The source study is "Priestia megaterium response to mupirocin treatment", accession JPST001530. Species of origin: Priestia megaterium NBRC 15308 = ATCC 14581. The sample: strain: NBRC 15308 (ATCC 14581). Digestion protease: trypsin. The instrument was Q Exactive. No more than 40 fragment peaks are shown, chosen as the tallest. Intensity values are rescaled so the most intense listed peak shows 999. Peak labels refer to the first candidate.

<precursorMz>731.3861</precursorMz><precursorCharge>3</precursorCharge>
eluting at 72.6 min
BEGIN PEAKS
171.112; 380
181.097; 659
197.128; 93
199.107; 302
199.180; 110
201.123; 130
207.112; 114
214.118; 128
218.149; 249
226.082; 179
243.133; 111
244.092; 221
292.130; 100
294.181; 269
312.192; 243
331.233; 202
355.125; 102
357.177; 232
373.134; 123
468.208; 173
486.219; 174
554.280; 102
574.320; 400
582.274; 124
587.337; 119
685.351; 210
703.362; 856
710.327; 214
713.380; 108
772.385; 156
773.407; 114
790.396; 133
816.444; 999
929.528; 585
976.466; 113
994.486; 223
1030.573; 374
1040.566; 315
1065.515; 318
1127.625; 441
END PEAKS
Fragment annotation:
171.112 PT-CO internal
181.097 PT-H2O internal
199.107 PT internal
201.123 y2-NH3+
218.149 y2+
226.082 EN-H2O internal
243.133 IE internal
244.092 EN internal
292.130 SFG internal
312.192 b3-NH3+
331.233 y3+
355.125 ENE-H2O internal
357.177 IEN internal
373.134 ENE internal
486.219 IENE internal
574.320 y5+
685.351 b7-H2O+
703.362 b7+
772.385 b8-H2O+
790.396 b8+
816.444 y7+
929.528 y8+
976.466 b10-H2O+
994.486 b10+
1030.573 y9+
1065.515 b11+
1127.625 y10+
First choice: KVTESGTSFGAPTLIENELAK
Conf.: 99%
Alternatives: none
PTMs: none; Elemental formula: C96H158N24O34; Theoretical neutral mass: 2191.1372 Da; Error: -0.3 ppm; Share of listed intensity explained: 81%; Bonds covered: 10 of 20; Source protein: Glutamate-1-semialdehyde 2,1-aminomutase (hemL, A0A0B6ABE9); Residues: 80-100